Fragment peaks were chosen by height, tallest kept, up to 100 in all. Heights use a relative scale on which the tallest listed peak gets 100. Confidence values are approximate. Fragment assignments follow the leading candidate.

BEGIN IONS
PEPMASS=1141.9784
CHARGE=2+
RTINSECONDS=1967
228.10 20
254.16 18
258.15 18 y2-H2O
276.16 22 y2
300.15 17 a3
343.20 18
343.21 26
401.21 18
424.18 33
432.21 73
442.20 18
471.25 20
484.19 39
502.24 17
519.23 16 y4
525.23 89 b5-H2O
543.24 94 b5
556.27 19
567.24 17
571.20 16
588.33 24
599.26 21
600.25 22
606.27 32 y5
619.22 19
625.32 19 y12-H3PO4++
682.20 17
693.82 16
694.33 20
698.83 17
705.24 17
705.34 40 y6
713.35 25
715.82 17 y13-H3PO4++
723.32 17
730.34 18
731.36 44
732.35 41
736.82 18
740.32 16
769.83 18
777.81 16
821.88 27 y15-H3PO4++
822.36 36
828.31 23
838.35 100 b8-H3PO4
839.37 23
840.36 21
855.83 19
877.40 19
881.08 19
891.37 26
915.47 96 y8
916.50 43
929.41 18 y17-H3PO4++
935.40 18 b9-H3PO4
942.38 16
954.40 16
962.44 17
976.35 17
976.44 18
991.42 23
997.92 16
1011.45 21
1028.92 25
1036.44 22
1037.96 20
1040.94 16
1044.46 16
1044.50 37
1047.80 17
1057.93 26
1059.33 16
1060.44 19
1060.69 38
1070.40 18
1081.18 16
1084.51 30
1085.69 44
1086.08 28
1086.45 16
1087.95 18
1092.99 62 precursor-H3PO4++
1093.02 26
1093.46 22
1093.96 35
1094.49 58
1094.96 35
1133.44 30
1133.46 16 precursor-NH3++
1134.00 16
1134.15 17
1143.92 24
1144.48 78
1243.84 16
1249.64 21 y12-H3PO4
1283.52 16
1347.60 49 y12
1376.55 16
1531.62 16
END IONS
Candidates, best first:
- TPESQPDT[Phospho]PPGT[Phospho]PLVSQDEK, 85%
Chemical formula: C90H145N23O42P2
Theoretical neutral mass: 2281.9393 Da
Mass error: +1.3 ppm
Intensity explained: 28%
Bonds covered: 7 of 19
Protein match: Bifunctional polynucleotide phosphatase/kinase (PNKP, Q96T60)
Residues: 111-130
Neutral mass: 2281.942 Da
Order not fixed by the main ion series: T1-Q5, P6-T8, P9-T12, P13-L14, Q17-D18, E19-K20

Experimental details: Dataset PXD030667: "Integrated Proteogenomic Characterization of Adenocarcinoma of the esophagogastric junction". The origin of the sample is Homo sapiens. Proteolytic enzyme: trypsin. Instrument for these spectra: autoflex.